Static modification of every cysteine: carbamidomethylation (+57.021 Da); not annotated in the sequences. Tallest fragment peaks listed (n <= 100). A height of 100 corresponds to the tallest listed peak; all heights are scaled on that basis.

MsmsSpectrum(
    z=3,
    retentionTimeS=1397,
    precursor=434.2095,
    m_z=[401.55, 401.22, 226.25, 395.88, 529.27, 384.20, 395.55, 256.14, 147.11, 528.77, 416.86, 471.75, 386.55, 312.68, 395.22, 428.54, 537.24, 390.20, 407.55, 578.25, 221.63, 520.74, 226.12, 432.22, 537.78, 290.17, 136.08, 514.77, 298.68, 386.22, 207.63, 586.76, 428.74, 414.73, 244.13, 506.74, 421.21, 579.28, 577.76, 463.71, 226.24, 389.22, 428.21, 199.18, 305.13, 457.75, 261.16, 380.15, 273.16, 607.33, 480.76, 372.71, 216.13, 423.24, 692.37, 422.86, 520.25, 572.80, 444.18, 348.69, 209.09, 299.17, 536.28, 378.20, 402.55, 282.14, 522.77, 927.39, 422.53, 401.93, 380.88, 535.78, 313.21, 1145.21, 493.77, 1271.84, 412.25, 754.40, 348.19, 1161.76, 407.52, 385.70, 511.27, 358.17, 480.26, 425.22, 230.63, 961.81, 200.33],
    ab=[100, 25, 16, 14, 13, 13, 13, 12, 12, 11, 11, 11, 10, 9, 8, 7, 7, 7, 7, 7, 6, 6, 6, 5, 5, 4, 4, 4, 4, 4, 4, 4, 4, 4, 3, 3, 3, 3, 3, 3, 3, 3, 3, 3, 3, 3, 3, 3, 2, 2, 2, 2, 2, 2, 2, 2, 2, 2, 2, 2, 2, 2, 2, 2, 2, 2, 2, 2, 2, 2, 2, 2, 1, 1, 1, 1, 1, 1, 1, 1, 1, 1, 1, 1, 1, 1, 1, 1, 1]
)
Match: RRES[+79.9663]LFGNNK 99%
Modified residues: phosphorylation on S4
Elemental formula: C51H86N19O19P
Monoisotopic mass: 1299.6085 Da
Matched intensity: 44%
What each peak is: 147.11: y(1), 221.63: b(3)++, 244.13: y(2)-NH3, 256.14: b(4)-H3PO4++, 261.16: y(2), 305.13: b(4)++, 312.68: b(5)-H3PO4++, 313.21: b(2), 358.17: y(3)-NH3, 386.22: b(6)-H3PO4++, 401.55: precursor-H3PO4+++, 414.73: b(7)-H3PO4++, 425.22: b(3)-NH3, 428.21: precursor-H2O+++, 428.54: precursor-NH3+++, 432.22: y(4), 463.71: b(7)++, 471.75: b(8)-H3PO4++, 511.27: b(4)-H3PO4, 520.74: b(8)++, 528.77: b(9)-H3PO4++, 577.76: b(9)++, 579.28: y(5), 692.37: y(6)

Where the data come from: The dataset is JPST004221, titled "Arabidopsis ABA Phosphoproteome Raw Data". Sampled organism(s): Arabidopsis thaliana. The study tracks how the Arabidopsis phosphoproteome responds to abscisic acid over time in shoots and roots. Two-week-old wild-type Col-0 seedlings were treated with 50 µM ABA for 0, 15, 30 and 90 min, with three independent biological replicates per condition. Phosphopeptides enriched by HAMMOC (hydroxy acid-modified metal oxide chromatography); label-free quantification by data-dependent acquisition on a Q Exactive. Conditions of this sample: strain: Col-0; genotype: wild type; material: root; treatment: abscisic acid (ABA); dose: 50 µM; time: 0 min; extract: phosphopeptide enrichment (HAMMOC). Cleavage enzyme: trypsin. Instrument: Q Exactive, HCD.